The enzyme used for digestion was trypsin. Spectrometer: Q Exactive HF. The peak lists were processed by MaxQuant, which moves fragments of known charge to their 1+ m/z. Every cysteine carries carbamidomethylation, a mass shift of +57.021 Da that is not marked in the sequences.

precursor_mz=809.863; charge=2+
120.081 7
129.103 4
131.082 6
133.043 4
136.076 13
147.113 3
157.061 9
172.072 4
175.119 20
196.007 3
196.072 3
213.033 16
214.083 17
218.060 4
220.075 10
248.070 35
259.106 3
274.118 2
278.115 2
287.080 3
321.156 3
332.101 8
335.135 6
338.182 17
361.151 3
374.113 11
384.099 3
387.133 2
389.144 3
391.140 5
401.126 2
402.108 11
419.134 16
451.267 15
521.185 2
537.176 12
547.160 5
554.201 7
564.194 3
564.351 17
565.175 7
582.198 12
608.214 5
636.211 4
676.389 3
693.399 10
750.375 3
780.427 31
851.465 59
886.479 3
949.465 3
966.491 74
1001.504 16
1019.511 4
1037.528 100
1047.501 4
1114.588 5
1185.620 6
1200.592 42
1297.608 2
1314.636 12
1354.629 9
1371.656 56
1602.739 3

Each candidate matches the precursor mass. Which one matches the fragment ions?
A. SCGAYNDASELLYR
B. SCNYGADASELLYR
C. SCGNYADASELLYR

C, that is, SCGNYADASELLYR.

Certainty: near certain, 99%
Peak assignments: y1+ +R = 175.119; y2+ +Y = 338.182; y3+ +L = 451.267; y4+ +L = 564.351; y5+ +E = 693.399; y6+ +S = 780.427; y7+ +A = 851.465; y8+ +D = 966.491; y9+ +A = 1037.528; y10+ +Y = 1200.592; y11+ +N = 1314.636; y12+ +G = 1371.656; b2+ +SC = 248.070; b4+ +GN = 419.134; b5+ +Y = 582.198; y2-NH3+ = 321.156; y8-NH3+ = 949.465; y9-H2O+ = 1019.511; y11-NH3+ = 1297.608; y12-NH3+ = 1354.629; b3-H2O+ = 287.080; b4-H2O+ = 401.126; b4-NH3+ = 402.108; b5-H2O+ = 564.194; b5-NH3+ = 565.175; b6-NH3+ = 636.211; a2+ = 220.075; a4+ = 391.140; a5+ = 554.201; int. GN = 172.072; int. CG = 218.060; int. NY = 278.115; int. CGN = 332.101; int. GNY = 335.135; immonium C(cam) = 133.043; immonium Y = 136.076